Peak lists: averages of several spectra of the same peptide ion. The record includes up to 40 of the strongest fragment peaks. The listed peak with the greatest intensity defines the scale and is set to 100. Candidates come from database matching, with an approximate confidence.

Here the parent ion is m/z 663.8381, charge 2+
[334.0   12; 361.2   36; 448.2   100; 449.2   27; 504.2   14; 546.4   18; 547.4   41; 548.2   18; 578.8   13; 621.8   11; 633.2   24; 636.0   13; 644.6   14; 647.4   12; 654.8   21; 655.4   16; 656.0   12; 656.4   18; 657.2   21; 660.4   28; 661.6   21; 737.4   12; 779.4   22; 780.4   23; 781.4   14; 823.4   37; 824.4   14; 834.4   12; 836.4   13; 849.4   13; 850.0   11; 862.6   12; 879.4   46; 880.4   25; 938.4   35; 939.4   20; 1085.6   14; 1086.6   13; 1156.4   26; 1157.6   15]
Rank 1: VAAFDYLVSADR
Confidence: firm, 99%
Chemical formula: C60H91N15O19
Bond coverage: 8 of 11
Peaks accounted for: y3 +ADR 361.2, y4 +S 448.2, y5 +V 547.4, y6 +L 660.4, y7 +Y 823.4, y8 +D 938.4, y9 +F 1085.6, y10 +A 1156.4, y10(2+) 578.8, b5 504.2, b7 +YL 780.4, b8 +V 879.4, precursor-18(2+) 654.8, y4 13C 449.2, b7 13C 781.4, y7 13C 824.4, b8 13C 880.4, y8 13C 939.4, y9 13C 1086.6, y10 13C 1157.6

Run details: The sample comes from Danio rerio. These are CID spectra. Fragments were measured at unit resolution, so match them within 0.5 m/z.